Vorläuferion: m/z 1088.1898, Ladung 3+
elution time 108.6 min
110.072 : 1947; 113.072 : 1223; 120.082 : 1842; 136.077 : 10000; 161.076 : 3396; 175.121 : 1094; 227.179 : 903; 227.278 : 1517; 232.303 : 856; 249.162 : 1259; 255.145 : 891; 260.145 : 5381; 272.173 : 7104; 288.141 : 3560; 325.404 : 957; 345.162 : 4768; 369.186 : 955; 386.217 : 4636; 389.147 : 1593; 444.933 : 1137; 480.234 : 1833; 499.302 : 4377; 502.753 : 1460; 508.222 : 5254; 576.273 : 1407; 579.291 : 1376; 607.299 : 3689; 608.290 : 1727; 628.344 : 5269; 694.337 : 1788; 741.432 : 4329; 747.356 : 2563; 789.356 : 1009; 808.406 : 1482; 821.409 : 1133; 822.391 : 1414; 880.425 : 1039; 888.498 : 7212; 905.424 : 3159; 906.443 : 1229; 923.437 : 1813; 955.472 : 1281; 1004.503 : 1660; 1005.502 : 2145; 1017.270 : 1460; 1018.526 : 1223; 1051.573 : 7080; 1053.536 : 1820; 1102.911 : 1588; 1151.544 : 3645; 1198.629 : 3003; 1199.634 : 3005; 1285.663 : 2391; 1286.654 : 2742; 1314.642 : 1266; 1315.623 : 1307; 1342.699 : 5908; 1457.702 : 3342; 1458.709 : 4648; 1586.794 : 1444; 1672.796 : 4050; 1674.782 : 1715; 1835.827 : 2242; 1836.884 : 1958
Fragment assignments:
120.082 → imm. F
136.077 → imm. Y
161.076 → a1
175.121 → y1
255.145 → y2-NH3
260.145 → a2
272.173 → y2
288.141 → b2
345.162 → b3
369.186 → y3-NH3
386.217 → y3
480.234 → a4
499.302 → y4
508.222 → b4
607.299 → b5
628.344 → y5
694.337 → b6
741.432 → y6
747.356 → b7-H2O
822.391 → b8
888.498 → y7
905.424 → b9-H2O
923.437 → b9
1004.503 → b10-H2O
1051.573 → y8
1151.544 → b11
1198.629 → y9
1199.634 → y9 M+1
1285.663 → y10
1342.699 → y11
1457.702 → y12
1458.709 → y12 M+1
1672.796 → y14
Call: [Carbamidomethyl]-MVGYVSAGTVEYLYSQDGSFYFLELNPR, probability 0.70; M[Carbamidomethyl]VGYVSAGTVEYLYSQDGSFYFLELNPR, probability 0.05
These differ only in where the modification sits.

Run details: The analysed material came from Homo sapiens. Recorded for this sample: material: RNA pull-down eluate; treatment: bait: biotinylated antisense HILPS RNA (control). enzyme=trypsin. Peptides were fragmented with HCD and the spectra were recorded on Q Exactive.